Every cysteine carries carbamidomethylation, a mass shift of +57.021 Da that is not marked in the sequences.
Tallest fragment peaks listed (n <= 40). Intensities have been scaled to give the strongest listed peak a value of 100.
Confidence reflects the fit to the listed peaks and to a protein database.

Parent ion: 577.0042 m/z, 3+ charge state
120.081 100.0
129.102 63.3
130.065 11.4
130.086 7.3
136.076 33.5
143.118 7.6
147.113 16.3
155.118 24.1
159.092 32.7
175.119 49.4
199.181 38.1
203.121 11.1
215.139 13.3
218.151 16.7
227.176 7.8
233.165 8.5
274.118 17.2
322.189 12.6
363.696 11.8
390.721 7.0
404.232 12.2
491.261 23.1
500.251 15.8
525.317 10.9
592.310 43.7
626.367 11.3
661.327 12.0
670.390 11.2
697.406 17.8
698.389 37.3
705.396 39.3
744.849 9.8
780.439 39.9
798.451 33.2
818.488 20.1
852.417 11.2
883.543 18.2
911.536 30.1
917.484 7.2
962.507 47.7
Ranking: {"ARPSLTATLLITSWAK": "99%"}
Modified residues: none; Molecular formula: C79H133N21O22; Calculated mass: 1727.9934 Da; Matched intensity: 47%; Bonds covered: 11 of 15; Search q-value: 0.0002
Assignments: 129.10 [y1-18]; 592.31 [y5]; 780.44 [b8-18]; 705.40 [y6]; 798.45 [b8]; 159.09 [immonium W]; 911.54 [b9]; 491.26 [y4]; 818.49 [y7]; 883.54 [a9]; 697.41 [b7]; 218.15 [y2]; 147.11 [y1]; 404.23 [y3]; 626.37 [b6]; 525.32 [b5]; 130.09 [y1-17]; 390.72 [b8-18^2]

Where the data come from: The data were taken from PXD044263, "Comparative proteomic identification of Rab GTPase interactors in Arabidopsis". This sample is of Arabidopsis thaliana origin. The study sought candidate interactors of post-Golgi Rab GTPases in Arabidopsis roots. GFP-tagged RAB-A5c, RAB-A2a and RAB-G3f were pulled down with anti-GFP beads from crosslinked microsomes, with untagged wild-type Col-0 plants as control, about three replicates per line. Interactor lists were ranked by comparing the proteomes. Recorded for this sample: strain: Col-0; material: roots; treatment: naphthyl acetic acid; dose: 5 µM; time: 3 days after treatment (17 days growth); medium: 0.3x Murashige and Skoog, 1% sucrose, liquid; extract: anti-GFP co-immunoprecipitation of crosslinked microsomes. Protein cleavage by trypsin. The instrument used was Q Exactive.